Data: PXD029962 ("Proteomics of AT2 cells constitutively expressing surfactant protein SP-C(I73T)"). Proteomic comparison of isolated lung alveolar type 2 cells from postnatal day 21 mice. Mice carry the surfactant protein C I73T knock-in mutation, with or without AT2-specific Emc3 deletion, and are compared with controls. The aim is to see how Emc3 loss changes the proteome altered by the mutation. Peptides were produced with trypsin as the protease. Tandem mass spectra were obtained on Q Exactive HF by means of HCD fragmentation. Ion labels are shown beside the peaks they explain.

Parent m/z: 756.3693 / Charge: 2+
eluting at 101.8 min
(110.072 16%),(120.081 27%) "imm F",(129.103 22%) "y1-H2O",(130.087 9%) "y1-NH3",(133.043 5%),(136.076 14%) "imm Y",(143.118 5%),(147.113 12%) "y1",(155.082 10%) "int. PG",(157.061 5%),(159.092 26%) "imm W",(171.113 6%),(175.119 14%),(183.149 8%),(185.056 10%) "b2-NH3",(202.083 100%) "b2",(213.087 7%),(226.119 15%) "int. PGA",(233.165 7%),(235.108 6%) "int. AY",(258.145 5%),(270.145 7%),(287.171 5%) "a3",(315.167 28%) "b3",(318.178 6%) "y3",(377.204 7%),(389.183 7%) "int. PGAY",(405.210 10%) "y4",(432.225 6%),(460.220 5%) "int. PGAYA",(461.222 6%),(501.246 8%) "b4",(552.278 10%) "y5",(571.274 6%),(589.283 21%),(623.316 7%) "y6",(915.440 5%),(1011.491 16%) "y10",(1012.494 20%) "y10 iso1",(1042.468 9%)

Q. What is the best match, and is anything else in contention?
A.
1) SNLWPGAYAFSNGK (confident)